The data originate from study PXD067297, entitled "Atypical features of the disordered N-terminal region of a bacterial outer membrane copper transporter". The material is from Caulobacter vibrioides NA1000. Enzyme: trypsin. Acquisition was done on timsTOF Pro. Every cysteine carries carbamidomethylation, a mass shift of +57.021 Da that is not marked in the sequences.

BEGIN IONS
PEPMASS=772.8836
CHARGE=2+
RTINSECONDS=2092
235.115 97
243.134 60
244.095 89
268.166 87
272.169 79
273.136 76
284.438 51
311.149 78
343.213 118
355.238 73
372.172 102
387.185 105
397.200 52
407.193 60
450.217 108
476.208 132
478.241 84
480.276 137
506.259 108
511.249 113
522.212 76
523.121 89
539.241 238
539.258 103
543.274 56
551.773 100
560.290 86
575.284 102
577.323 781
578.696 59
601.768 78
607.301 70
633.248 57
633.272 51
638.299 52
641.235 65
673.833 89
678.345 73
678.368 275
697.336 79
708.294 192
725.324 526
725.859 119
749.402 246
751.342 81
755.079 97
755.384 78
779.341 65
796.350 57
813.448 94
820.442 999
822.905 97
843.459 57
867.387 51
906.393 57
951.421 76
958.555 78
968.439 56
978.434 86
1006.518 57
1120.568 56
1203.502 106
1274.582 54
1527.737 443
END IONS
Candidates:
  [Gln->pyro-Glu]-QALENWAATPHAPR	high, 99%
Modified residues: cyclisation to pyroglutamate on the N-terminus | Precursor error: -0.3 ppm | Share of listed intensity explained: 56% | Bond coverage: 9 of 13 | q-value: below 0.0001 | Protein's organism: Caulobacter vibrioides | Order taken from the database: Q1-E4, P13-R14
Explained peaks:
243.13  int(LE)
268.17  a3
272.17  y2
343.21  y3
407.19  b4-H2O
480.28  y4
511.25  a5
522.21  b5-NH3
539.24  b5
551.77  y10-H2O²⁺
560.29  y5-NH3
577.32  y5
678.37  y6
708.29  b6-NH3
725.32  b6
749.40  y7
779.34  b7-NH3
796.35  b7
820.44  y8
867.39  b8
951.42  b9-NH3
968.44  b9
1006.52  y9
1120.57  y10